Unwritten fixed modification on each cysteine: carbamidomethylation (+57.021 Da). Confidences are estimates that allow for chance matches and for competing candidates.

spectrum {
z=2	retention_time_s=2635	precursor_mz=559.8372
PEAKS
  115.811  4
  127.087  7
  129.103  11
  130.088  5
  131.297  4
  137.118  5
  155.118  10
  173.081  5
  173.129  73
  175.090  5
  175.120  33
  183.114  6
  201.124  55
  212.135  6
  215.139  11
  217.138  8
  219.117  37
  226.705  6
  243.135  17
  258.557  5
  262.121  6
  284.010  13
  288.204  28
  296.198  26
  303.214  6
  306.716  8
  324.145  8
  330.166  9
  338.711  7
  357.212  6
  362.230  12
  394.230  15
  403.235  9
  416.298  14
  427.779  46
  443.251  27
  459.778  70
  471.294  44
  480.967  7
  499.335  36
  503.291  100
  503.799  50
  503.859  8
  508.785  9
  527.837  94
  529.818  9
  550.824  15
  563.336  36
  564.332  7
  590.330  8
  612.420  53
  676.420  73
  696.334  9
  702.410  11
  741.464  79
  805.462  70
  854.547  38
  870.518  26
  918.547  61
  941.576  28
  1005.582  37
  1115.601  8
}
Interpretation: LSLELM(ox)KLR
Certainty: 0.99
Runners-up: none
Elemental formula: C49H91N13O14S
Error: +6.2 ppm
Bonds covered: 8 of 8
From protein: Hyaluronan mediated motility receptor (HMMR, O75330)
Location: 166-174
Organism: Homo sapiens
Measured neutral mass: 1117.660 Da
Residues the ladder does not order: none
Peaks accounted for:
m/z 173.129: a2
m/z 175.120: y1
m/z 183.114: b2-H2O
m/z 201.124: b2
m/z 215.139: internal LE-CO
m/z 243.135: internal LE
m/z 288.204: y2
m/z 296.198: b3-H2O
m/z 306.716: y5-CH4SO^2
m/z 330.166: internal SLE
m/z 338.711: y5^2
m/z 394.230: y6-H2O^2
m/z 403.235: y6^2
m/z 416.298: y3
m/z 427.779: y7-CH4SO^2
m/z 443.251: b4
m/z 459.778: y7^2
m/z 471.294: y8-CH4SO^2
m/z 499.335: y4-CH4SO
m/z 503.291: y8^2
m/z 527.837: prec-CH4SO^2
m/z 563.336: y4
m/z 612.420: y5-CH4SO
m/z 676.420: y5
m/z 741.464: y6-CH4SO
m/z 805.462: y6
m/z 854.547: y7-CH4SO
m/z 918.547: y7
m/z 941.576: y8-CH4SO
m/z 1005.582: y8

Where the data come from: Species of origin: Homo sapiens. Precursors were fragmented using HCD.